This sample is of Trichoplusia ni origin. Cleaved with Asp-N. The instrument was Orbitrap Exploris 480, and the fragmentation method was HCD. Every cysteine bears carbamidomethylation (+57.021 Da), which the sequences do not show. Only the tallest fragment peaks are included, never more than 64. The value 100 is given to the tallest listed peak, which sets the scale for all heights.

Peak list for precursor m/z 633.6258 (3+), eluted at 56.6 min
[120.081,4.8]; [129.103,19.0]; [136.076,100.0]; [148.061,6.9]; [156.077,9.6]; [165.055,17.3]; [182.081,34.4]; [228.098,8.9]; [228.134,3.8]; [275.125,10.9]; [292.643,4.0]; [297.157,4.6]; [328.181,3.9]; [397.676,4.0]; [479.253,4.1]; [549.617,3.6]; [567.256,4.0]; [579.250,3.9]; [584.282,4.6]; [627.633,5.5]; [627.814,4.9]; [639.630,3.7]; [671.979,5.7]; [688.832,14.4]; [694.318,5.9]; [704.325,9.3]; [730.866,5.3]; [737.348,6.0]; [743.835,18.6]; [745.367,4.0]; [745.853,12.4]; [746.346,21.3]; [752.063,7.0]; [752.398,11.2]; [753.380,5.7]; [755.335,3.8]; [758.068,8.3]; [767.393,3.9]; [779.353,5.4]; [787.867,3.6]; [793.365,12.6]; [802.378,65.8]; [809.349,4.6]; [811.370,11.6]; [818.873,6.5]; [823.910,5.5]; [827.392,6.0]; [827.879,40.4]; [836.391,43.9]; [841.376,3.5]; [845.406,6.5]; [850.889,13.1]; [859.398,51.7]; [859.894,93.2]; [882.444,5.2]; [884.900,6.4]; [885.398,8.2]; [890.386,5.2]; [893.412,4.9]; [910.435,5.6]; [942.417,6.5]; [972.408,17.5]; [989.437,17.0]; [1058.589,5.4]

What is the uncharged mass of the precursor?
Computed: 1897.856 Da. Method: (m/z − 1.00728) × 3.

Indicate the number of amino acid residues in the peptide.
Length: 16 residues.

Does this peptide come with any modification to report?
Yes, record acetylation on the N-terminus.

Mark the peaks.
y1 +Y	182.081
y8	989.437
y13 2+	787.867
y14 2+ +P	836.391
y15 2+ +N	893.412
b2 +(+42.01)-AN	228.098
b7	811.370
b8 +V	910.435
b11 2+ +STR	627.814
b14 2+ +FSD	802.378
b15 2+ +N	859.398
y8-NH3	972.408
y13-NH3 2+	779.353
y14-H2O 2+	827.392
y14-NH3 2+	827.879
y15-NH3 2+	884.900
b7-H2O	793.365
b7-NH3 2+	397.676
b15-NH3 2+	850.889
a3	297.157
a8	882.444
internal PNRES	584.282
immonium F	120.081
immonium Y	136.076
b15 2+ iso1	859.894
y15-NH3 2+ iso1	885.398

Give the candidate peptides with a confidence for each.
1) (+42.01)-ANPNRESVSTRFSDNY (prob. 0.99)

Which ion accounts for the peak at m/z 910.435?
The ion observed at m/z 910.435 is b8. It represents the first 8 residues (ANPNRESV), charge 1+.

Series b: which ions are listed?
b2, b7, b8, b11, b14 and b15.

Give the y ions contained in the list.
y1, y8, y13, y14 and y15.